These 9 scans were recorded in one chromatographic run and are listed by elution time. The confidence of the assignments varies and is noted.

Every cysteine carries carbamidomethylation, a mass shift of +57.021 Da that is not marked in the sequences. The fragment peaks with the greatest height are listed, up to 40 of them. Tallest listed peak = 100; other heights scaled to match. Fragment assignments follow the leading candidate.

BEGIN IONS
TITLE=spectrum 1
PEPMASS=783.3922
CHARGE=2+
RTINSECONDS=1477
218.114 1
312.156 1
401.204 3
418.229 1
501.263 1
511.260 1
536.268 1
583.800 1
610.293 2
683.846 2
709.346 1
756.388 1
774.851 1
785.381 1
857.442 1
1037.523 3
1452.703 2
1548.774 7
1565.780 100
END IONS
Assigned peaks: 610.293 [y5]; 709.346 [y6]; 1037.523 [y9]; 1452.703 [y13]; 401.204 [b4]; 857.442 [b8]; 511.260 [b5-H2O]; 1565.780 [p]
Call: LSAEQKEAVNSFDK
Chance of being right: 90%
Next best: none

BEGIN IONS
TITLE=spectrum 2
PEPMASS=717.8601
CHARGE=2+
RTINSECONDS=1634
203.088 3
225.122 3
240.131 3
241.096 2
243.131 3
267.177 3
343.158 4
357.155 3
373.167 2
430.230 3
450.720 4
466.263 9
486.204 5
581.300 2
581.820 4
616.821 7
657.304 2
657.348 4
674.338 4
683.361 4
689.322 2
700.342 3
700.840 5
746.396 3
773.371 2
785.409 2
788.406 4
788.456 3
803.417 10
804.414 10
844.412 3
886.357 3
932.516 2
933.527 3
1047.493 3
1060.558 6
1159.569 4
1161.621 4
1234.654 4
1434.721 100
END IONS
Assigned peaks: 746.396 [y6]; 803.417 [y7]; 466.263 [y8(2+)]; 1060.558 [y9]; 1161.621 [y10]; 581.300 [y10(2+)]; 616.821 [y11(2+)]; 203.088 [b2]; 689.322 [b7]; 788.406 [b8]; 1159.569 [b11]; 785.409 [y7-H2O]; 357.155 [b4-H2O]; 486.204 [b5-H2O]; 1434.721 [p]; 430.230 [internal ATEK]; 804.414 [y7 iso1]
Call: AMATEKGVEELEK
Chance of being right: 99%
Next best: none

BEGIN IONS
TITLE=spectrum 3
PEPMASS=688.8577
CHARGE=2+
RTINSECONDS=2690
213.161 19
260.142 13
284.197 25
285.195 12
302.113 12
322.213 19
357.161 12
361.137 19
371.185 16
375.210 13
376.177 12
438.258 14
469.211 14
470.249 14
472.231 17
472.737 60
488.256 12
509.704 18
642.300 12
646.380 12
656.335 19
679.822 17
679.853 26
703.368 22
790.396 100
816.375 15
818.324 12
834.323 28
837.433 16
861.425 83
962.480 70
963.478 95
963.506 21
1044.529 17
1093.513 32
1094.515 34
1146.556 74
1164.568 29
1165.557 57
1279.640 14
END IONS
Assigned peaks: 703.368 [y7]; 790.396 [y8]; 861.425 [y9]; 962.480 [y10]; 1093.513 [y11]; 1164.568 [y12]; 213.161 [b2]; 284.197 [b3]; 472.737 [y10-H2O(2+)]; 1146.556 [y12-H2O]; 656.335 [b7-H2O]; 679.853 [p-H2O(2+)]; 1094.515 [y11 iso1]
Call: VIAMTASGADEIAK
Chance of being right: 90%
Next best: none

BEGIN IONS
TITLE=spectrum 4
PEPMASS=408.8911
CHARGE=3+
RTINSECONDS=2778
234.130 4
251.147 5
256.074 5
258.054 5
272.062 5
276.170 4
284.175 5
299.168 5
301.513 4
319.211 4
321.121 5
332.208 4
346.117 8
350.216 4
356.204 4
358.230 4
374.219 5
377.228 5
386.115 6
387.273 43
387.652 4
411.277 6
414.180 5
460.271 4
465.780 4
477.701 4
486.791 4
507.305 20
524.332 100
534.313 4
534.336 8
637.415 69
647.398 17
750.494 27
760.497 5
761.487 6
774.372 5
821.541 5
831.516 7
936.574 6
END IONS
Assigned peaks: 387.273 [y3]; 524.332 [y4]; 637.415 [y5]; 319.211 [y5(2+)]; 750.494 [y6]; 821.541 [y7]; 411.277 [y7(2+)]; 507.305 [y4-NH3]; 386.115 [b3-H2O]; 346.117 [internal CNA]
Call: ECNAIIHVLR
Chance of being right: 99%
Next best: none

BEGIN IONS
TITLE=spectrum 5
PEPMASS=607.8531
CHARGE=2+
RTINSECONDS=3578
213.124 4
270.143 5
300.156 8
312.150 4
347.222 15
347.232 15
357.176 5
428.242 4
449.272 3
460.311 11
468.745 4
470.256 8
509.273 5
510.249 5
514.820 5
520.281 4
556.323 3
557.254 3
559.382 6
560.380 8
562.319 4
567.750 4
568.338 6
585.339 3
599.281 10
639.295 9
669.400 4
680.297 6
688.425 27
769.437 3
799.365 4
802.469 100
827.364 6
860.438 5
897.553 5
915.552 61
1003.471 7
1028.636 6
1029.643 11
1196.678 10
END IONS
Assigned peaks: 347.232 [y3]; 460.311 [y4]; 559.382 [y5]; 688.425 [y6]; 802.469 [y7]; 915.552 [y8]; 1028.636 [y9]; 514.820 [y9(2+)]; 300.156 [b3]; 449.272 [y8-H2O(2+)]; 509.273 [b5-H2O]; 639.295 [b6-NH3]; 357.176 [internal LNE]
Call: GEILNEVIVTK
Chance of being right: 99%
Next best: none

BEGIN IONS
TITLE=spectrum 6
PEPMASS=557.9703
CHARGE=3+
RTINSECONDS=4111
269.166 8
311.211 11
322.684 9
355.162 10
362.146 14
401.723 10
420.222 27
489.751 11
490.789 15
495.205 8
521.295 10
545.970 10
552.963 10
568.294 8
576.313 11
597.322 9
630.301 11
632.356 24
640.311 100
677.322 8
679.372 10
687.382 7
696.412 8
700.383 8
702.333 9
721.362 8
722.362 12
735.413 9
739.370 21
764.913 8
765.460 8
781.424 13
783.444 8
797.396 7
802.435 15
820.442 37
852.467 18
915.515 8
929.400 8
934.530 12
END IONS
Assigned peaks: 420.222 [y3]; 640.311 [y5]; 739.370 [y6]; 852.467 [y7]; 632.356 [b6]; 820.442 [b8]; 721.362 [y6-H2O]; 722.362 [y6-NH3]; 802.435 [b8-H2O]; 401.723 [b8-H2O(2+)]; 915.515 [b9-H2O]
Call: KSTTTITSIVGYWSK
Chance of being right: 90%
Next best: none

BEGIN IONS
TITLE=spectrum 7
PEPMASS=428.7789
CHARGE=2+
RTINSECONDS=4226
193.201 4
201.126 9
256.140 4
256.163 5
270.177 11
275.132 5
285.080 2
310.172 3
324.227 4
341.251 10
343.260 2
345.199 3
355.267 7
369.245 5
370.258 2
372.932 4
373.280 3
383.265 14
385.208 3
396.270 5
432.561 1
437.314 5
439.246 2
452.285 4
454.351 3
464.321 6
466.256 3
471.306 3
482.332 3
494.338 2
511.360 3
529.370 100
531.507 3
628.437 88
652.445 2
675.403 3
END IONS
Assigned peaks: 373.280 [y3]; 529.370 [y5]; 628.437 [y6]; 310.172 [b3-H2O]; 201.126 [a2]; 383.265 [internal VGLL]
Call: DLVVGLLK
Chance of being right: 85%
Next best: none

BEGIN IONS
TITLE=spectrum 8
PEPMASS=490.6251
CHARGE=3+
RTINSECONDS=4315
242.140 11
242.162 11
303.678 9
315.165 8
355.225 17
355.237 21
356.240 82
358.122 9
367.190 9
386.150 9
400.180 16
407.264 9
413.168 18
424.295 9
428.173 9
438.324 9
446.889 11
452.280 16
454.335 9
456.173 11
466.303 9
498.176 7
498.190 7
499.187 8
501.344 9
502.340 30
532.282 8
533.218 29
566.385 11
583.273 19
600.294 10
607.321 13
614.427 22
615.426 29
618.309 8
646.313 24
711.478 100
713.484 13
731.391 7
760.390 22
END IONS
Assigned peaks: 501.344 [y4]; 614.427 [y5]; 711.478 [y6]; 356.240 [y6(2+)]; 646.313 [b6]; 428.173 [b4-H2O]; 618.309 [a6]; 355.237 [internal IIQ]
Call: SKDDISIPIIQLK
Chance of being right: 90%
Next best: none

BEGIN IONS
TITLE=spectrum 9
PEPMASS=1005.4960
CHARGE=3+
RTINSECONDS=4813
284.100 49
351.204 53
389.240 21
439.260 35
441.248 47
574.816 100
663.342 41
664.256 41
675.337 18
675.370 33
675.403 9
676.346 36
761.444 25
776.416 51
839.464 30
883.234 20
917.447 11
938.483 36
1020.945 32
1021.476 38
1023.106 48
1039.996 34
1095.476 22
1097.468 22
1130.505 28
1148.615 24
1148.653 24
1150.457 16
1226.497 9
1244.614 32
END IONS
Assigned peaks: 389.240 [y3]; 938.483 [y8]; 1148.615 [y10]; 574.816 [y10(2+)]; 441.248 [b5]; 675.337 [b7]
Call: AAVQAAYTTM[Oxidation]WNSQIDVPLYIGSEEIK
Chance of being right: 60%
Next best: none

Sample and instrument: The material is from Flavobacterium johnsoniae. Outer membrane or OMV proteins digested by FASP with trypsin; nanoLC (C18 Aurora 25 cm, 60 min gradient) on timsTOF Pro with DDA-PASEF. Sample details: medium: CYE medium. Proteins were subjected to digestion with trypsin. The spectra were recorded on timsTOF Pro.